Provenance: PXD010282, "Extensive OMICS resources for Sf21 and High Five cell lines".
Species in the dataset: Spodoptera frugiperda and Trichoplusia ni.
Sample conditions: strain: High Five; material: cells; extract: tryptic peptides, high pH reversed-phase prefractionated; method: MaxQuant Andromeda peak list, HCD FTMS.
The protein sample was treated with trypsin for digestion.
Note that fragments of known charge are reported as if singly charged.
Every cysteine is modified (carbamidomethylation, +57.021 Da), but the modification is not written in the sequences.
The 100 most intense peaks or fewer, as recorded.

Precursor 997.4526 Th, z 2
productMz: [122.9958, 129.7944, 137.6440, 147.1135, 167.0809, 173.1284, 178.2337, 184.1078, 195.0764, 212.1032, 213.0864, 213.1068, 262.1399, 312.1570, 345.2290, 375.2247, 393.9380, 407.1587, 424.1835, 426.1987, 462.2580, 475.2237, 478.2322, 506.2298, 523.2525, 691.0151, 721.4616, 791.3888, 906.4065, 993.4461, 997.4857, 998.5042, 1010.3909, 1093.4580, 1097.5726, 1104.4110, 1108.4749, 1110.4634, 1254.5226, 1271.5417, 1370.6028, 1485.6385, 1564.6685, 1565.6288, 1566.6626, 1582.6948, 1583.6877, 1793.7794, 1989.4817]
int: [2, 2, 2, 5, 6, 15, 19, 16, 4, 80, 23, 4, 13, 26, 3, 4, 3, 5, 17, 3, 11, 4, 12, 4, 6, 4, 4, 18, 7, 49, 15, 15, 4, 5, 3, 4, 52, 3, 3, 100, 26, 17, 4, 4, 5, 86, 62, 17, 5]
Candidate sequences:
1. SIPNPDVYDSDSNQSIDK - 99%
Modified residues: none; Chemical formula: C83H128N22O35; Precursor mass error: -0.3 ppm; Backbone bonds with an ion: 13 of 17; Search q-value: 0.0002; Protein: Zinc finger CCHC domain-containing protein 7 (LOC113501722, A0A7E5WDI5); Protein's organism: Trichoplusia ni; Observed mass: 1992.891 Da; Stretches of unproven order: S1-I2, P3-N4, S12-Q14
Annotation: 147.1135 is y1; 173.1284 is a2; 184.1078 is internal PN-CO; 212.1032 is internal PN; 213.0864 is internal PD; 213.1068 is internal PN isotope; 262.1399 is y2; 312.1570 is internal PDV; 375.2247 is y3; 424.1835 is internal PNPD; 426.1987 is internal NPDV; 462.2580 is y4; 523.2525 is internal PNPDV; 791.3888 is y7; 906.4065 is y8; 993.4461 is y9; 1108.4749 is y10; 1254.5226 is y11-NH3; 1271.5417 is y11; 1370.6028 is y12; 1485.6385 is y13; 1564.6685 is y14-H2O; 1582.6948 is y14; 1583.6877 is y14 isotope; 1793.7794 is y16